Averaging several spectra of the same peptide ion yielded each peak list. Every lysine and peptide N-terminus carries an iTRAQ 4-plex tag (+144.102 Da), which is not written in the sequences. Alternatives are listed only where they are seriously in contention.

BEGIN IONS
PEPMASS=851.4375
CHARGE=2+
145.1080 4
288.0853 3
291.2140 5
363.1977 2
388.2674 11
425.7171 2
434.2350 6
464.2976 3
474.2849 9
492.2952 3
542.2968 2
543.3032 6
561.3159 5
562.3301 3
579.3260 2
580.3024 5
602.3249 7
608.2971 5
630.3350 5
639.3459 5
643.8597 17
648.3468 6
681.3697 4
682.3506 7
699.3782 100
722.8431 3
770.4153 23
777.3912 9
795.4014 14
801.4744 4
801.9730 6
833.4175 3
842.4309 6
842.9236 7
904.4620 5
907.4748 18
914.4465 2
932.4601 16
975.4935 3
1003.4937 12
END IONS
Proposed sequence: IFSSSEHAPPAATSR
Reliability: confident
Mods: only the fixed ones
Elemental formula: C71[13C]3H116N21[15N]O24
Calculated monoisotopic mass: 1700.8604 Da
Assignments: y7 (699.3782), y8 (770.4153), y9 (907.4748), b7 (932.4601), b6 (795.4014), b8 (1003.4937), b6-H2O (777.3912), b3-H2O (474.2849), y6 (602.3249), y7-NH3 (682.3506), precursor-NH3++ (842.9236), b5-H2O (648.3468), y4 (434.2350), precursor-H2O++ (842.4309), a7 (904.4620), b4-H2O (561.3159), tag ion (145.1080), y7-H2O (681.3697), y14++ (722.8431), a3 (464.2976), b3 (492.2952), a8 (975.4935), y3 (363.1977), b4 (579.3260), b7-H2O (914.4465)

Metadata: Sample species: Plasmodium falciparum. Tandem mass spectra were obtained by HCD.